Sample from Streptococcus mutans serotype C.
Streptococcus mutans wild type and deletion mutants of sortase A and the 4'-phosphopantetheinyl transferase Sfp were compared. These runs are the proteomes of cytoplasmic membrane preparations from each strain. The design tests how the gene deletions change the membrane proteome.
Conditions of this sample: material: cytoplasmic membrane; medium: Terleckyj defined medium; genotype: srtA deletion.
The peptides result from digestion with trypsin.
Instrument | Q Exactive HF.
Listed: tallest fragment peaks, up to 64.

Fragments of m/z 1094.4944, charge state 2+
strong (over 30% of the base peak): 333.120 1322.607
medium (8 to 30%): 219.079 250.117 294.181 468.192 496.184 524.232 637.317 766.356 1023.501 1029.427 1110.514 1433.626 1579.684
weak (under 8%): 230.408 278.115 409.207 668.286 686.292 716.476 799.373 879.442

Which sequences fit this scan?
SMNYLEQPDSGSIEIDDFK
P(correct): 0.99

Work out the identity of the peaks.
1322.607 → y12
333.120 → b3
496.184 → b4
1579.684 → y14
1110.514 → y10
1433.626 → y13-NH3
637.317 → y5
766.356 → y6
219.079 → b2
468.192 → a4
294.181 → y2
524.232 → y4
1023.501 → y9
409.207 → y3
879.442 → y7

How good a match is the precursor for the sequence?
The calculated m/z is 1094.4912, so the error is +3.0 ppm.

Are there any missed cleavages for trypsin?
No missed cleavages.

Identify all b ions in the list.
b2, b3 and b4.